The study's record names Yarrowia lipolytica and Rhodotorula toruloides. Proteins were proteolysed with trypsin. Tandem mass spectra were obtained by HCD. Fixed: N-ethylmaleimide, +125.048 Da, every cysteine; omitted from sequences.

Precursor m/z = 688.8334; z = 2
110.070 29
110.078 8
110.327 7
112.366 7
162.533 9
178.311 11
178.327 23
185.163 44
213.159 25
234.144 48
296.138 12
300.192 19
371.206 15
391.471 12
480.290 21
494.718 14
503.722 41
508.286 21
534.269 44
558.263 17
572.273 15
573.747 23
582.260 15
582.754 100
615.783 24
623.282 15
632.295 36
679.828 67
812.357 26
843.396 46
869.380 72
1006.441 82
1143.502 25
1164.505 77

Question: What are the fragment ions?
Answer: 234.144 = y2; 371.206 = y3; 534.269 = y4; 812.357 = y6; 869.380 = y7; 1006.441 = y8; 503.722 = y8++; 1164.505 = y10; 582.754 = y10++; 632.295 = y11++; 213.159 = b2; 300.192 = b3; 508.286 = b5; 843.396 = b8; 1143.502 = b10; 572.273 = b10++; 615.783 = b11++; 494.718 = y8-H2O++; 573.747 = y10-H2O++; 623.282 = y11-H2O++; 185.163 = a2; 480.290 = a5; 679.828 = parent-H2O++; 296.138 = int(SAH); 110.070 = H immonium

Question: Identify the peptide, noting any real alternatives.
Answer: {"IVSAHGYDYHSK": 0.99}

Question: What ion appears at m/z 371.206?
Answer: m/z 371.206 is y3: the last 3 residues (HSK), charge 1+.

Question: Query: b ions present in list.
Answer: b2, b3, b5, b8, b10 and b11.

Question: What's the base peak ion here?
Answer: Peak m/z 582.754 -> y10++: the last 10 residues (SAHGYDYHSK), charge 2+.

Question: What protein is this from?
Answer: RHTO0S08e04764g1_1 (RHTO0S_08e04764g, A0A061B764, Rhodotorula toruloides), residues 640 to 651; number of other genes with the same peptide: 2.